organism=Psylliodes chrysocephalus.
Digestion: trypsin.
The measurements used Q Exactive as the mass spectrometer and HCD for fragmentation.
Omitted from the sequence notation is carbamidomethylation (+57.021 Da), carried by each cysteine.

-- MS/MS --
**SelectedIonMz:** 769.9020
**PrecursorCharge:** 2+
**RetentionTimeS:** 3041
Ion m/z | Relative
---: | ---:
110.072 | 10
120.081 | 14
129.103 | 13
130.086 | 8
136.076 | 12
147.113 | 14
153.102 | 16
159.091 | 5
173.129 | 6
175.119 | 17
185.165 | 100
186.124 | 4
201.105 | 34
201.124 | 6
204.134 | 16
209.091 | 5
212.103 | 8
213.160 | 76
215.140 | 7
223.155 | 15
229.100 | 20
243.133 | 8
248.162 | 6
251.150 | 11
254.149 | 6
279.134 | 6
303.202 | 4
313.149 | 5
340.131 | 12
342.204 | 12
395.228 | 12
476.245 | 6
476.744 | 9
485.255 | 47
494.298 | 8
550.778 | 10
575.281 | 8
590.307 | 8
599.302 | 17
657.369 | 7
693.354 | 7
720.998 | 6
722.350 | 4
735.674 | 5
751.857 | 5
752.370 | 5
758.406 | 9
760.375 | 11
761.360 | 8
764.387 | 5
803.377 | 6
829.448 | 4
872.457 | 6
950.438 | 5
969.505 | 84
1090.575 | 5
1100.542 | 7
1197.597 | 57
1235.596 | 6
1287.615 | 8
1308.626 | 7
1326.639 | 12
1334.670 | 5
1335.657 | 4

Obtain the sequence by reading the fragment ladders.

From precursor m/z 769.9020 and charge 2+, the neutral mass comes to 1537.789 Da.

y ions, from the C-terminus, starting at water plus a proton (19.018):
y1 147.113: +128.095 = K
y2 248.162: +101.049 = T
y3 395.228: +147.066 = F
y4 494.298: +99.070 = V
y6 758.406: +264.108 = a mass that would fit T + Y
y7 872.457: +114.051 = N
y8 969.505: +97.048 = P
y9 1100.542: +131.037 = M
y10 1197.597: +97.055 = P
y11 1326.639: +129.042 = E
Subtracting the last y ion from MH+: 212.16 = a mass that would fit L/I + V

For the b series, read from the N-terminus and start from a proton (1.007):
b2 213.160: +212.153 = a mass that would fit L/I + V
b3 342.204: +129.044 = E

These steps get as far as [212.153 Da]EPMPN[264.108 Da]VFTK, leaving the gaps open.

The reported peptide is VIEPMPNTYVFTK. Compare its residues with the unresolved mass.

Gap 212.153 -> VI (212.152)
Gap 264.108 -> TY (264.111)
Total: 1537.785 Da calculated, 1537.789 Da from the precursor.

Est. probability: 0.99
Interpreted peaks:
120.08 F immonium
129.10 y1-H2O
130.09 y1-NH3
136.08 Y immonium
147.11 y1
185.17 a2
201.11 internal PM-CO
212.10 internal PN
213.16 b2
215.14 internal IE-CO
229.10 internal PM
243.13 internal IE
248.16 y2
313.15 internal PNT
342.20 b3
395.23 y3
476.25 y8-H2O++
476.74 y8-NH3++
485.26 y8++
494.30 y4
550.78 y9++
575.28 internal PNTYV
599.30 y10++
722.35 internal PNTYVF
758.41 y6
872.46 y7
969.51 y8
1100.54 y9
1197.60 y10
1308.63 y11-H2O
1326.64 y11